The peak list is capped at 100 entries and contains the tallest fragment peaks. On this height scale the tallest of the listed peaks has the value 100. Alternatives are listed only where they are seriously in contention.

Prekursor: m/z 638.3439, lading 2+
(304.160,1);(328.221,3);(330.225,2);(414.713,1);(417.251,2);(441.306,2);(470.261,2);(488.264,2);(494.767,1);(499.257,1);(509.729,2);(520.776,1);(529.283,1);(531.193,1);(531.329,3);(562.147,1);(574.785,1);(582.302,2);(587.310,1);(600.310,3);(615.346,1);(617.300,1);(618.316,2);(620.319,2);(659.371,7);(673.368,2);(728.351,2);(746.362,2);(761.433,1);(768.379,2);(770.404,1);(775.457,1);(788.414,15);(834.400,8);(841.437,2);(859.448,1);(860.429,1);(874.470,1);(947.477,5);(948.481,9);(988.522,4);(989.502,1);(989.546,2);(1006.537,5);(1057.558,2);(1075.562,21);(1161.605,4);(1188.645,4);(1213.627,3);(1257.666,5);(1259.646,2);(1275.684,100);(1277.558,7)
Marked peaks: 304.160 [y2 +ER], 417.251 [y3 +L], 659.371 [y5 +EI], 788.414 [y6 +E], 988.522 [y7 +K[Lactyl]], 494.767 [y7^2+], 1075.562 [y8 +S], 1188.645 [y9 +I], 488.264 [b4], 746.362 [b6 +EE], 859.448 [b7 +I], 770.404 [y6-H2O], 1057.558 [y8-H2O], 529.283 [y8-H2O^2+], 470.261 [b4-H2O], 728.351 [b6-H2O], 841.437 [b7-H2O], 1275.684 [p]
Suggested sequence: SISK[Lactyl]EEILER
Match probability: 0.90
Runners-up: none
PTMs: lactylation on K4
Chemical formula: C54H94N14O21
Calculated monoisotopic mass: 1274.6718 Da
Matched intensity: 65%
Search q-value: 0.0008
Protein's organism: Mus musculus

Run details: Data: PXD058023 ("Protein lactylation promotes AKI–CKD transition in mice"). The sample originates from Mus musculus. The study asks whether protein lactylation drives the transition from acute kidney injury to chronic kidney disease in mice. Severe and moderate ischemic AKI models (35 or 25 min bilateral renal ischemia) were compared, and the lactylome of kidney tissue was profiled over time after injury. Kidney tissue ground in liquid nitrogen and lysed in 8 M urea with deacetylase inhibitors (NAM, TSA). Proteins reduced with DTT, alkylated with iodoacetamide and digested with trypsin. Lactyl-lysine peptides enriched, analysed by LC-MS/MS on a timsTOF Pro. The sample: material: kidney. Enzyme used for proteolysis: trypsin. The experiment used timsTOF Pro as its mass spectrometer. Where isotope peaks gave a fragment's charge, it was converted to its singly charged m/z.